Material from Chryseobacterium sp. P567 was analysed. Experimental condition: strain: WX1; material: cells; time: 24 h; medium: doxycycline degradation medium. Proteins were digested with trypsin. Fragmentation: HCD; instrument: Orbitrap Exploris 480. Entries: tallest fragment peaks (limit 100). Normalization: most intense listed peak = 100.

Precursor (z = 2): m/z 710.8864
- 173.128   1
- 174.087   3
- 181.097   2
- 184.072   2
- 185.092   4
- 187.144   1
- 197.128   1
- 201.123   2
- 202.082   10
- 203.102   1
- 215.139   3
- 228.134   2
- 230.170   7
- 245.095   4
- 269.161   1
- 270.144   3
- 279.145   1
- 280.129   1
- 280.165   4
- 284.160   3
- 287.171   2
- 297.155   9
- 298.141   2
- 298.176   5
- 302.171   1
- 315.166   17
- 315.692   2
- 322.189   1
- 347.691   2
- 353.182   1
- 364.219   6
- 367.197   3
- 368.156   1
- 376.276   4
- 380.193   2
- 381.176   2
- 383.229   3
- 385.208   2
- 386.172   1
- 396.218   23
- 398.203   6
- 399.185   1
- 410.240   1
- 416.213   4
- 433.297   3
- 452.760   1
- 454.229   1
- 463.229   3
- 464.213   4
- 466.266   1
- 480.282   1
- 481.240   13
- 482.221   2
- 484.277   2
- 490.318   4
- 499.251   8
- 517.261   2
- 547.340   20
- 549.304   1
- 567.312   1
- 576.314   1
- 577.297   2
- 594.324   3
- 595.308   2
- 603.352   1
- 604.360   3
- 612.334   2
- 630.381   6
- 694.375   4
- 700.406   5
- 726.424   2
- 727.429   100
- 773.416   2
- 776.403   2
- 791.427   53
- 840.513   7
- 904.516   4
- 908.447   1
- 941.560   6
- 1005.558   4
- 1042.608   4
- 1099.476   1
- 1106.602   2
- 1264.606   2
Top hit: NSLTTLPM(ox)GGGK(tmt)
Match confidence: 99%
Modified residues: oxidation on M8 and a TMT 6/10/11-plex tag on K12; Chemical formula: C57[13C]4H106N15[15N]O20S; Calculated monoisotopic mass: 1419.7595 Da; Mass error: -0.8 ppm; Intensity explained: 79%; Bond coverage: 10 of 11; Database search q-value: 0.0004; Residues whose order the peaks leave open: N1-S2
Peak labels: 173.128 internal SL-CO | 174.087 a2 | 184.072 b2-H2O | 185.092 internal TT-H2O | 187.144 internal LT-CO | 197.128 internal LT-H2O | 201.123 internal SL | 202.082 b2 | 203.102 internal TT | 215.139 internal LT | 230.170 intact tag | 245.095 internal PM(ox) | 284.160 internal SLT-H2O | 287.171 a3 | 297.155 b3-H2O | 298.141 b3-NH3 | 302.171 internal SLT | 315.166 b3 | 364.219 y6-CH4SO^2 | 376.276 y1 | 396.218 y6^2 | 398.203 b4-H2O | 399.185 b4-NH3 | 416.213 b4 | 433.297 y2 | 452.760 y7^2 | 490.318 y3 | 499.251 b5-H2O | 517.261 b5 | 547.340 y4 | 612.334 b6-H2O | 630.381 y5-CH4SO | 694.375 y5 | 727.429 y6-CH4SO | 791.427 y6 | 840.513 y7-CH4SO | 904.516 y7 | 941.560 y8-CH4SO | 1005.558 y8 | 1042.608 y9-CH4SO | 1106.602 y9